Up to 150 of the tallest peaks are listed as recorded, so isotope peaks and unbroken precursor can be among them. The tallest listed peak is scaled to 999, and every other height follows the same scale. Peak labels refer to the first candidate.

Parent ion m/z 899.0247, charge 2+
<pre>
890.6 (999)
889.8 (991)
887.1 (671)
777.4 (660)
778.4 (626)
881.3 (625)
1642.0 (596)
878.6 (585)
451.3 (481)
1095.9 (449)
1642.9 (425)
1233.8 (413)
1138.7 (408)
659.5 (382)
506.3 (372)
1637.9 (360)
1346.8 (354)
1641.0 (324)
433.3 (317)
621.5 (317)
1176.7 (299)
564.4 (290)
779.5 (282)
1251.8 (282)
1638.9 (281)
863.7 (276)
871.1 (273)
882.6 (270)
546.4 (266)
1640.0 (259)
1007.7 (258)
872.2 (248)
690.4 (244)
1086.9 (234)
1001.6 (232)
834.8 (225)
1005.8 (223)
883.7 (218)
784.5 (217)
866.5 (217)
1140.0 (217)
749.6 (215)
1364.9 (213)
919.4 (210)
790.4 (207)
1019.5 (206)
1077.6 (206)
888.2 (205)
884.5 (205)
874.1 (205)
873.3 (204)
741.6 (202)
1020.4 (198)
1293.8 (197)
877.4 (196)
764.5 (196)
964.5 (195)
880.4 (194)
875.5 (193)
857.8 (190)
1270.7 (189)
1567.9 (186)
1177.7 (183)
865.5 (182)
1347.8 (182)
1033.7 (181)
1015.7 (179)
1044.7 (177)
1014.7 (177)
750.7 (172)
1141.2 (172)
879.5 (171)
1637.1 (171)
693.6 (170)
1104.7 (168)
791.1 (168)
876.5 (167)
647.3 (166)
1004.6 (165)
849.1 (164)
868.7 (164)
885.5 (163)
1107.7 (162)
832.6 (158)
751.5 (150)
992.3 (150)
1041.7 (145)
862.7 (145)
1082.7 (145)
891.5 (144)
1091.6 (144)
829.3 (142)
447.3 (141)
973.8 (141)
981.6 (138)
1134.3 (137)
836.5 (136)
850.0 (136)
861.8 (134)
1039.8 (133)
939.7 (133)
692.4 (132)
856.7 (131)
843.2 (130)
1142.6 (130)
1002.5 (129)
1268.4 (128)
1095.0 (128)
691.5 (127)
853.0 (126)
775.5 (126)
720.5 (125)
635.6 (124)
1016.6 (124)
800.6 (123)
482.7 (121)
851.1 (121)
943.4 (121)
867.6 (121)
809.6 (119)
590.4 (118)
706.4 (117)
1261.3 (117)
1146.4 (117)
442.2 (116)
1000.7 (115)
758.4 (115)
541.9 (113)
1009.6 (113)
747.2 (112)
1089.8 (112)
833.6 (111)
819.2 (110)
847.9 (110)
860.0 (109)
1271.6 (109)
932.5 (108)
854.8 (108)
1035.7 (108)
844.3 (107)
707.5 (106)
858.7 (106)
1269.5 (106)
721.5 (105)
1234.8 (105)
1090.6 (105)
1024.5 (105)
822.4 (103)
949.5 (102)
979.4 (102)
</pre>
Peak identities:
| m/z | ion |
|---|---|
| 451.3 | y1 +K[TMTpro] |
| 564.4 | y2 +L |
| 693.6 | y3 +E |
| 764.5 | y4 +A |
| 878.6 | y5 +N |
| 1007.7 | y6 +E |
| 1138.7 | y7 +M |
| 1251.8 | y8 +L |
| 1364.9 | y9 +I |
| 433.3 | b1 +[TMTpro]-Q |
| 546.4 | b2 +I |
| 659.5 | b3 +L |
| 1033.7 | b6 +MEN |
| 1104.7 | b7 +A |
| 1233.8 | b8 +E |
| 1346.8 | b9 +L |
| 1015.7 | b6-18 |
| 889.8 | prec-18(2+) |
| 879.5 | y5 13C |
| 1234.8 | b8 13C |
Sequences that fit:
1. [TMTpro]-QILMENAELK[TMTpro] [firm]
Modified residues: a TMTpro tag on the N-terminus and a TMTpro tag on K10
Theoretical neutral mass: 1796.0363 Da
Intensity explained: 20%
Backbone bonds with an ion: 9 of 9
From protein: Afadin- and alpha-actinin-binding protein (SSX2IP, Q9Y2D8)
Location: 269-278
Measured neutral mass: 1796.035 Da

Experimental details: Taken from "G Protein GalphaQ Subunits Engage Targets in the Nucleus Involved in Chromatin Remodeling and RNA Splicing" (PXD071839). Organism of origin: Homo sapiens. Enzymatic digestion was performed using trypsin. How were the spectra acquired? On Orbitrap Fusion, using CID. MS2 resolution: low (0.5 m/z tolerance).